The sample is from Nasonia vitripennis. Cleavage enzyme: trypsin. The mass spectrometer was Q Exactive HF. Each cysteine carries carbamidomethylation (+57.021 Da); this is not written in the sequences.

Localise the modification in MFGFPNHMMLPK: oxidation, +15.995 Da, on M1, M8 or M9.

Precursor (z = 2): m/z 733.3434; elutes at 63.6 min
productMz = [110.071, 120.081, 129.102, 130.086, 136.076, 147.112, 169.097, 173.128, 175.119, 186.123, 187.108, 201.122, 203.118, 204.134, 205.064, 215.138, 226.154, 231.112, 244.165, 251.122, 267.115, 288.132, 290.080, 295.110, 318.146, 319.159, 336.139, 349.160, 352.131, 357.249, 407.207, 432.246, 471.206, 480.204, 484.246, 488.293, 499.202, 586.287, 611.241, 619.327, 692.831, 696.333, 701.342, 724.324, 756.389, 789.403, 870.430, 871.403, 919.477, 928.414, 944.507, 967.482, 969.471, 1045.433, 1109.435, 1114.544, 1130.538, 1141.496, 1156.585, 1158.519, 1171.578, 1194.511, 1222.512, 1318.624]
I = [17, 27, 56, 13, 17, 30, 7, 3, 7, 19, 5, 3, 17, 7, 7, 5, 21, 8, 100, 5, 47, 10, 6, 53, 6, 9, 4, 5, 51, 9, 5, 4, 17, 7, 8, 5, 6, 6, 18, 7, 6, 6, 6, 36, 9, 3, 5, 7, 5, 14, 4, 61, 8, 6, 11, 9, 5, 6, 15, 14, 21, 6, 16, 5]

Ion(s) b2 at 295.110, b3 at 352.131 and y8 at 967.482: match for M1, no match for M8. Supporting ion data: b2 at 295.110, b3 at 352.131 and y8 at 967.482. Fit: M1, not M9. The modified residue is M1: M[Oxidation]FGFPNHMMLPK.

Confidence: secure, 99%
Peak labels:
mz,ion
110.071,imm. H
120.081,imm. F
129.102,y1-H2O
130.086,y1-NH3
147.112,y1
226.154,y2-H2O
231.112,b2-CH4SO
244.165,y2
267.115,a2
288.132,b3-CH4SO
295.110,b2
349.160,internal PNH
352.131,b3
357.249,y3
471.206,a4
480.204,internal PNHM
484.246,y8++
488.293,y4
499.202,b4
586.287,y10++
611.241,internal PNHMM
619.327,y5
701.342,precursor-CH4SO++
724.324,precursor-H2O++
756.389,y6
870.430,y7
967.482,y8
1045.433,b9-CH4SO
1109.435,b9
1114.544,y9
1158.519,b10-CH4SO
1171.578,y10
1222.512,b10
1318.624,y11